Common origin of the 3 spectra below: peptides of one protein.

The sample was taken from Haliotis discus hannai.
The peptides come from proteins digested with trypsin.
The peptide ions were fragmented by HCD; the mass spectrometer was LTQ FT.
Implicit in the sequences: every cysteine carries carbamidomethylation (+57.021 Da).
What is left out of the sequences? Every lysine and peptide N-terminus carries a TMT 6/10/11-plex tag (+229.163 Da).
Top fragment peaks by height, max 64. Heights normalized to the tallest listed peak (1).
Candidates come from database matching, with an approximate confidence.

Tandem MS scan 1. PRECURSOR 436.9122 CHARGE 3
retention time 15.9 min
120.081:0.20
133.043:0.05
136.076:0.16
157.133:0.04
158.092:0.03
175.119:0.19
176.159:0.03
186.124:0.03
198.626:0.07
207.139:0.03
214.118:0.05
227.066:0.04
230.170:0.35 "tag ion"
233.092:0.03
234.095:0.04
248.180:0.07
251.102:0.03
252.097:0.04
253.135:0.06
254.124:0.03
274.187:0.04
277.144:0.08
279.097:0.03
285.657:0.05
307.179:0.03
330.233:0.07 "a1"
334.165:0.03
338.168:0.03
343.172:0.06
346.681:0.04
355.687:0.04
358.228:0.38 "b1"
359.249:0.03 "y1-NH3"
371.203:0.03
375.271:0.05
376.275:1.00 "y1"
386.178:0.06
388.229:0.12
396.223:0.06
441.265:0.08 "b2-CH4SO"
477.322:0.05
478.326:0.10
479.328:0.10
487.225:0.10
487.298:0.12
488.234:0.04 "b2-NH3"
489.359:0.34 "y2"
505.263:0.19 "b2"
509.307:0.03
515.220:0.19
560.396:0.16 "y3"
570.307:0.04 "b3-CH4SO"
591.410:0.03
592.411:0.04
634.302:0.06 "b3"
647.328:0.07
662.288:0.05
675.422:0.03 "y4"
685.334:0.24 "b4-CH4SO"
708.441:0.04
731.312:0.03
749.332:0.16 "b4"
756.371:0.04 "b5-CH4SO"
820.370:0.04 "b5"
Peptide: QM[+15.9949]EDALK
Estimated probability: 99%

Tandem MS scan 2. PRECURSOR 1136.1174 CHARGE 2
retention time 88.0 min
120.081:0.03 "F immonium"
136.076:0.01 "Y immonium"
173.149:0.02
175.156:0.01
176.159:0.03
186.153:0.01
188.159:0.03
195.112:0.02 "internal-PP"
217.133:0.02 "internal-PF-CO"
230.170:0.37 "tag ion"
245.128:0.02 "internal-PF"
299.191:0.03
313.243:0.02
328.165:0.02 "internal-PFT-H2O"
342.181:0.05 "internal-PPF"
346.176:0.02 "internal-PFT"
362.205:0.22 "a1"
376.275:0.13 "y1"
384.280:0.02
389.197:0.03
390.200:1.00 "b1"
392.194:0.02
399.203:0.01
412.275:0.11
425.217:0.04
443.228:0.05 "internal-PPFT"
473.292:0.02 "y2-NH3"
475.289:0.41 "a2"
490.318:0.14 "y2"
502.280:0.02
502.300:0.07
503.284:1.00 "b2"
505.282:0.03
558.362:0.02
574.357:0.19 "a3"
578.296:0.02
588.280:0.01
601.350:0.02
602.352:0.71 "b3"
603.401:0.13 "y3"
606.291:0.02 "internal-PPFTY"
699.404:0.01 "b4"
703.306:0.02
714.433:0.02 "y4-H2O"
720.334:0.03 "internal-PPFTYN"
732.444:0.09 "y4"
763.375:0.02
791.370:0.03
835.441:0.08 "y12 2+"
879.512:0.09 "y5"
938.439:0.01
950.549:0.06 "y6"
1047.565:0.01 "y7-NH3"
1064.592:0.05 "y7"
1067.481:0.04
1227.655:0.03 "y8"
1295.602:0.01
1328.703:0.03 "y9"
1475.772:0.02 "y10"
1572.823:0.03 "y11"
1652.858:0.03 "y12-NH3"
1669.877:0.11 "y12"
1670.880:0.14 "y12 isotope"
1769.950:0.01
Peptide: CIVPPFTYNAFELNK
Estimated probability: 99%

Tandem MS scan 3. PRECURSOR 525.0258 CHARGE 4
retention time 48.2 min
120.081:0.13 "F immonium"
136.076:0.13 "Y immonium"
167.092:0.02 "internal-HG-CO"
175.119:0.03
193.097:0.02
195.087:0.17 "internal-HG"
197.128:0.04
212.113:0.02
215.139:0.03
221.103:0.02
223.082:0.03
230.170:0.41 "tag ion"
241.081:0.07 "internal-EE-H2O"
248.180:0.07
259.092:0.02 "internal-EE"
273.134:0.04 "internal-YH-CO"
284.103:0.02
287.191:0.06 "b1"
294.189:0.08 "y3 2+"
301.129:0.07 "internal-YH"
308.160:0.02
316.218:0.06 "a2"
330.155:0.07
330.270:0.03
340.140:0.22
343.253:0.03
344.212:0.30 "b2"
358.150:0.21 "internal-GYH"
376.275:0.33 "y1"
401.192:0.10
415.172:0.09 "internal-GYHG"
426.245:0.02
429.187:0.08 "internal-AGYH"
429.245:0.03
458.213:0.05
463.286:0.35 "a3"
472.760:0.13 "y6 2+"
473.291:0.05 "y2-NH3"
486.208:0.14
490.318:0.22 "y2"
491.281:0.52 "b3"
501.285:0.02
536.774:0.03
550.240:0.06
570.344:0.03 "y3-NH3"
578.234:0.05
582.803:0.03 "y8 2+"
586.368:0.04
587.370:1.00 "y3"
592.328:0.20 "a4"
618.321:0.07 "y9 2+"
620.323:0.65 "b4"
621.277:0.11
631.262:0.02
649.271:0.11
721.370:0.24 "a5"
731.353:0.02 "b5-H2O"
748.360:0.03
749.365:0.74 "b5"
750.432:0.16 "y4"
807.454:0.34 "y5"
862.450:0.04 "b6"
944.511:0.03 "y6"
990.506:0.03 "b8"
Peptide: GGFEEIAGYHGYPNK
Estimated probability: 99%

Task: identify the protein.
Hemocyanin type 1 (A0A7R6RYX0).